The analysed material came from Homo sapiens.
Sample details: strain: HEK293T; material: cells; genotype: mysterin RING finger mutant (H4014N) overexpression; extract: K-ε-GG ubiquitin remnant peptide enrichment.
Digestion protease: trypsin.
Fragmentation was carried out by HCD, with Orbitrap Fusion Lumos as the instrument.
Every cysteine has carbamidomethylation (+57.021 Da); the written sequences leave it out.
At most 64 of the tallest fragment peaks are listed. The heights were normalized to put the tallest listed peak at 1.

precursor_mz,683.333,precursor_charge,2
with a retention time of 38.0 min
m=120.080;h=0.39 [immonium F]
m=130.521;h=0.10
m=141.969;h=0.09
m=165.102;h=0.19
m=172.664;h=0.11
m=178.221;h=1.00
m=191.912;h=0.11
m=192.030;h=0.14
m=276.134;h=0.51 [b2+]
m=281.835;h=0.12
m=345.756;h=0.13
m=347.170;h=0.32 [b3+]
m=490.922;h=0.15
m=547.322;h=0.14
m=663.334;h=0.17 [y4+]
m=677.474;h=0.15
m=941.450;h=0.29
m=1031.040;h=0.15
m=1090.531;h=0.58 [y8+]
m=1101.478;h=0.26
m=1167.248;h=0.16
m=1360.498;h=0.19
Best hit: FQALQDNCK[+114.0429]K
ID confidence: 0.85
Lower-ranked matches: FQALQDNCKK[+114.0429] - 0.05
Positional isomers that this scan does not fully resolve.
Modifications: a diglycine remnant of ubiquitin on K9 | Chemical formula: C57H92N18O19S | Explained intensity: 36% | Protein's organism: Homo sapiens